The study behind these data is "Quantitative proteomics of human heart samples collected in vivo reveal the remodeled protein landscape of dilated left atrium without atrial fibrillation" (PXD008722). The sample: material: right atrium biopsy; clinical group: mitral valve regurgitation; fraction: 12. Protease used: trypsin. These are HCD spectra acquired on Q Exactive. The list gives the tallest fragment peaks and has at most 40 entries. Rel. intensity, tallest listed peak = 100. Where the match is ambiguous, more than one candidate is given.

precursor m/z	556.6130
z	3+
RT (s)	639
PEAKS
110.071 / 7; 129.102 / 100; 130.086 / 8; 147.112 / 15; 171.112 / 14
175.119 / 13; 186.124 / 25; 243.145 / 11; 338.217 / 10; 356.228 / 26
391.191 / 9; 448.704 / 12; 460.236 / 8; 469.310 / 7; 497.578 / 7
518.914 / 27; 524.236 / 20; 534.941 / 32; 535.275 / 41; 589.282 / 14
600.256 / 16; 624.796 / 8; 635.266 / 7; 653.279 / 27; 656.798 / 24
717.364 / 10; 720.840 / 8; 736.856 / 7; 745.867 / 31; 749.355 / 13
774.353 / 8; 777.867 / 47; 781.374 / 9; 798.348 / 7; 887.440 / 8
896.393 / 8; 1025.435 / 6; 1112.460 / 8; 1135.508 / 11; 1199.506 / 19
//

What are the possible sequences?
- LGGKLSSEDKETM(ox)EK, strong

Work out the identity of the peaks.
129.10	y1-H2O
130.09	y1-NH3
147.11	y1
171.11	b2
186.12	internal-GK
243.15	internal-GGK
338.22	b4-H2O
356.23	b4
391.19	y6^2+
448.70	y7^2+
460.24	y4-CH4SO
469.31	b5
518.91	y14^3+
524.24	y4
535.28	precursor-CH4SO^3+
589.28	y5-CH4SO
600.26	y10^2+
624.80	y11-CH4SO^2+
635.27	y5-H2O
653.28	y5
656.80	y11^2+
720.84	y12^2+
745.87	y14-CH4SO^2+
749.36	y13^2+
777.87	y14^2+
781.37	y6
887.44	b9
896.39	y7
1025.44	y8
1135.51	y10-CH4SO
1199.51	y10